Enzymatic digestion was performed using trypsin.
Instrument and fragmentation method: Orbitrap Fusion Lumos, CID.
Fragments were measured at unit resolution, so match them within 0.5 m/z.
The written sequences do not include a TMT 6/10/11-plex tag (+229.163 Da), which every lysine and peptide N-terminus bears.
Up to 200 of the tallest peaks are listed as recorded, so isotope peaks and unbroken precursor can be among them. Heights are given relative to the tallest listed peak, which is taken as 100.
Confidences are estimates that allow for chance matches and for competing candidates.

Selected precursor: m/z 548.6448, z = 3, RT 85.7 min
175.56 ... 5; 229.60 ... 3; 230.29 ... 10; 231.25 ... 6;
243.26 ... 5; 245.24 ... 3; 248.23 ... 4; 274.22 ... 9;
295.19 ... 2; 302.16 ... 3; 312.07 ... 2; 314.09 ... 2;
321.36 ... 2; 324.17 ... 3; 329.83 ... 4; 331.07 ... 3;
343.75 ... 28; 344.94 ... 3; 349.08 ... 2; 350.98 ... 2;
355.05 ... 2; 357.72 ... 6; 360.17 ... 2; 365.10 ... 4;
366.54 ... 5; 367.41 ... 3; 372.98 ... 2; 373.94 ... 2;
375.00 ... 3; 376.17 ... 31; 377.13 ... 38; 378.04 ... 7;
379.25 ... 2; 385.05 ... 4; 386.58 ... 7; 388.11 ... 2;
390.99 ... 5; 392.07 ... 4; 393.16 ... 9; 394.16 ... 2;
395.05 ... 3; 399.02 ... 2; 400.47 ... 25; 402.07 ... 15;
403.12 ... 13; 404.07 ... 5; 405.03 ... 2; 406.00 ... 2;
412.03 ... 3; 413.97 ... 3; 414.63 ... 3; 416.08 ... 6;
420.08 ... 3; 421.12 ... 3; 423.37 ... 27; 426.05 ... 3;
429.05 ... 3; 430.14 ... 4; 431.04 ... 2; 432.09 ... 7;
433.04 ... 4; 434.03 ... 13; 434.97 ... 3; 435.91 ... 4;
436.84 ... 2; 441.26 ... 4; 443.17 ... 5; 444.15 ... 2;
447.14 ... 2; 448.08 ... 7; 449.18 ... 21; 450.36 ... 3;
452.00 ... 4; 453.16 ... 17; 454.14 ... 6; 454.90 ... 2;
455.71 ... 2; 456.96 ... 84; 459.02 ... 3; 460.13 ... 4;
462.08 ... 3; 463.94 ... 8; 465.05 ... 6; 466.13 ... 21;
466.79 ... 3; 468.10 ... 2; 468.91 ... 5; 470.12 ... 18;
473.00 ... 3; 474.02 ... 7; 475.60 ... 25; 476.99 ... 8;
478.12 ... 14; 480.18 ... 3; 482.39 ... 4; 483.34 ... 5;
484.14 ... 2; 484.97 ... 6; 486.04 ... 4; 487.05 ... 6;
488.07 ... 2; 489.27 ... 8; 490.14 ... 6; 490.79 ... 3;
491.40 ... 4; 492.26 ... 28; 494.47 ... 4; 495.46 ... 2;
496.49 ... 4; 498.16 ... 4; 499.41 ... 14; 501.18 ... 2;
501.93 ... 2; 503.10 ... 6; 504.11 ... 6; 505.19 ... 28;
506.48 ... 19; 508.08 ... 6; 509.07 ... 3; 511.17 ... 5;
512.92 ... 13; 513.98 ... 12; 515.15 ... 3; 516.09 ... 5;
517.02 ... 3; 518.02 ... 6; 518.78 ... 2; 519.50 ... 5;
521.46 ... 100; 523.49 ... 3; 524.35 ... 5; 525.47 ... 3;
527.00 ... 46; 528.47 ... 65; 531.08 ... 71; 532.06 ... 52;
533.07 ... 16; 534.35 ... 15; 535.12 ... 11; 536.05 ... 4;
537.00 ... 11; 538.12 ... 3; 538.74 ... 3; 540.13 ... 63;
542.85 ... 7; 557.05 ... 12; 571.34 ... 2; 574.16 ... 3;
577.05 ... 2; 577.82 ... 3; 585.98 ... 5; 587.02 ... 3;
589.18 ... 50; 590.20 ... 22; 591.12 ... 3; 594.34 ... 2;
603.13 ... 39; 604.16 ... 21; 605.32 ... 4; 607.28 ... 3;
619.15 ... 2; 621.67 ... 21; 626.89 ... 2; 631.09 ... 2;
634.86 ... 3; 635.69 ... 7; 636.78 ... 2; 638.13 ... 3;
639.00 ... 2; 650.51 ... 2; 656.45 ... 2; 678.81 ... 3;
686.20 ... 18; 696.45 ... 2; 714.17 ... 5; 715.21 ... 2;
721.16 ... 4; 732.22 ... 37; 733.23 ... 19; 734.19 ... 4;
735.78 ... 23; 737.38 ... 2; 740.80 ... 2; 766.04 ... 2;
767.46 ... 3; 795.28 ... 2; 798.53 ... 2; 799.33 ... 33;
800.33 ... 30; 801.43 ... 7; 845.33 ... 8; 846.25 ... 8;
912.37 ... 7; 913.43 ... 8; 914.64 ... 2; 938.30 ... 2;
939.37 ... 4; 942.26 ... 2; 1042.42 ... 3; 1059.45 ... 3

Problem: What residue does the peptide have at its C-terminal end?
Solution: Residue: arginine (R).

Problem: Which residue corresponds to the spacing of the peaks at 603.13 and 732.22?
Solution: The residue matching the gap of 129.09 is glutamate (E), residue mass 129.04.

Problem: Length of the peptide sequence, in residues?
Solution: The peptide has 12 residues.

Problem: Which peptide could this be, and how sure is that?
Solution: PYVPLLEAEEVR
Reliability: high
Alternatives: none

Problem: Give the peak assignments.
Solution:
* 343.75 = b4++
* 403.12 = y3
* 404.07 = y3 M+1
* 423.37 = y7++
* 456.96 = b6++
* 521.46 = b7++
* 528.47 = y9++
* 589.18 = b3
* 590.20 = b3 M+1
* 603.13 = y5
* 621.67 = b9++
* 686.20 = b4 or b10++
* 732.22 = y6
* 733.23 = y6 M+1
* 735.78 = b11++
* 799.33 = b5
* 845.33 = y7

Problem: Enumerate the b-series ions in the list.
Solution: b3, b4, b5, b6, b7, b9 and b11.